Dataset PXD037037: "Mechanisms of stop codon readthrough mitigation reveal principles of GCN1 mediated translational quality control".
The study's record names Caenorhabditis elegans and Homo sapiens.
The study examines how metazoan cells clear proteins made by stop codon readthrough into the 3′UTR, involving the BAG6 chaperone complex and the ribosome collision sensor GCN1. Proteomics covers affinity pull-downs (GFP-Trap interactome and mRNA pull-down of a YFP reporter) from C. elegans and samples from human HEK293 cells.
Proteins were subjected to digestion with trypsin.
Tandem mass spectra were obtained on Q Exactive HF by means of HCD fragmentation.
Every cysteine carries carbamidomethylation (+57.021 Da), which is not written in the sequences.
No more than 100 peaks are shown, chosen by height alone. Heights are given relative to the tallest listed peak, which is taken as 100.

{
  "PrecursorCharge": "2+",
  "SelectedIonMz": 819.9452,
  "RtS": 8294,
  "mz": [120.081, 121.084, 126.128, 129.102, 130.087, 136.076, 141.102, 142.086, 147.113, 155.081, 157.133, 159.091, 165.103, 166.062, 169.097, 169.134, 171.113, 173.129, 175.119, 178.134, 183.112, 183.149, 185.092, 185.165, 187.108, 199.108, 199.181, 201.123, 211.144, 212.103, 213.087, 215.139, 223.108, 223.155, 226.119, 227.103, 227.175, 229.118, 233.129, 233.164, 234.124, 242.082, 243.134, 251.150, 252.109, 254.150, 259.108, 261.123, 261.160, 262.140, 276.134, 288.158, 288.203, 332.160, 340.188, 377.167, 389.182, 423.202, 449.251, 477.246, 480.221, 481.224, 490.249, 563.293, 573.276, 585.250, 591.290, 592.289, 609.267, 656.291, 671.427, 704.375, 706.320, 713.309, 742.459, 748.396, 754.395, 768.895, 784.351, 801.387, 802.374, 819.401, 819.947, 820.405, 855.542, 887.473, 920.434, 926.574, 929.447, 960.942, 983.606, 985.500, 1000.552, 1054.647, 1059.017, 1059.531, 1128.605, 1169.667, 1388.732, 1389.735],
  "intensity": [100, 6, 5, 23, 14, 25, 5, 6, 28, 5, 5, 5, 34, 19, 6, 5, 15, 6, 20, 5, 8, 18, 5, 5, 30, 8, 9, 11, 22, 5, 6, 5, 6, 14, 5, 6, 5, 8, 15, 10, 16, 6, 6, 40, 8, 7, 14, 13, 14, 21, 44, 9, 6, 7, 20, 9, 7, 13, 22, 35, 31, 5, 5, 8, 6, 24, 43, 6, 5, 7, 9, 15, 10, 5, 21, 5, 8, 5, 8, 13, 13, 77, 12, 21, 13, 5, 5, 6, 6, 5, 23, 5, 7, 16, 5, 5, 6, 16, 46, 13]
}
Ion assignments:
175.119: y1
288.203: y2
887.473: y7
1000.552: y8
1128.605: y9
1388.732: y11
251.150: b2
754.395: y12-H2O 2+
223.155: a2
136.076: imm(Y)
159.091: imm(W)
1389.735: y11 isotope
Suggested sequence: LHPYQLEGLNWLR (confidence 0.85) / LHPYQLEGINWLR (confidence 0.05)
Mass alone cannot separate the I and L versions.
Modified residues: none
Elemental formula: C77H115N21O19
Cleavages seen: 6 of 12
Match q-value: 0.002
Order taken from the database: L1-H2, P3-Y4, E7-W11